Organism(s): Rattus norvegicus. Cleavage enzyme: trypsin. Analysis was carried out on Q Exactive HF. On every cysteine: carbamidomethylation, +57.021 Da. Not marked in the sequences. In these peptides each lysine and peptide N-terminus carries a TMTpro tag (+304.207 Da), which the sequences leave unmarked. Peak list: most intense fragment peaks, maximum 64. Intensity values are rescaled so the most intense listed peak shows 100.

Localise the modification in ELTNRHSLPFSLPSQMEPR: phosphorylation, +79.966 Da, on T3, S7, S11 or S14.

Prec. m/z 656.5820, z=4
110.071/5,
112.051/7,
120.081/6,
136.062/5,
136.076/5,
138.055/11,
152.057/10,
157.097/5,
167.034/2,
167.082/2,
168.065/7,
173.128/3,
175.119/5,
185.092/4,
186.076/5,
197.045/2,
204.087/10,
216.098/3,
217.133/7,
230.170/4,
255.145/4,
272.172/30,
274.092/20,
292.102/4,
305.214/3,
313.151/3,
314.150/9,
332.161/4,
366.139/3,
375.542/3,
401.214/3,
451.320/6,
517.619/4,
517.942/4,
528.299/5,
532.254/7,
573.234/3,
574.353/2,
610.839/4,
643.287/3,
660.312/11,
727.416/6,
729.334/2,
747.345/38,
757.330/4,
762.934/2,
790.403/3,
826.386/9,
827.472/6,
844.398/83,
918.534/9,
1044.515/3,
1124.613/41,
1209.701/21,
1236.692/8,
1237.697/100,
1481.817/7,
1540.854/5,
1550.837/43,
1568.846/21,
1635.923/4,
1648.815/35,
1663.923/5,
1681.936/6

site: S7 | peptide: ELTNRHS[Phospho]LPFSLPSQMEPR. Fits S7, not T3: b6++ at 528.299 and b5 at 918.534. Checked against b10++ at 790.403 and y9 at 1044.515: S7 fits, no fit for S11. Putting the modification on S7 matches y6 at 747.345, b10++ at 790.403 and y9 at 1044.515; putting it on S14 does not.

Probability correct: 98%
Peak annotations: imm(H) (110.071), imm(F) (120.081), int(PS-CO) (157.097), int(PS-H2O) (167.082), y1 (175.119), int(PS) (185.092), int(TN) (216.098), y2-NH3 (255.145), y2 (272.172), cleaved tag (305.214), int(PSQ) (313.151), int(PFS-H2O) (314.150), int(PFS) (332.161), y3 (401.214), b6++ (528.299), y4 (532.254), int(PSQME) (573.234), y5-NH3 (643.287), y5 (660.312), y6-H2O (729.334), y6 (747.345), b10++ (790.403), y7-H2O (826.386), y7 (844.398), b5 (918.534), y9 (1044.515), b7-H3PO4 (1124.613), b8-H3PO4 (1237.697), b10-H3PO4 (1481.817), b11-H3PO4 (1568.846), b11-H2O (1648.815), b12-H3PO4 (1681.936)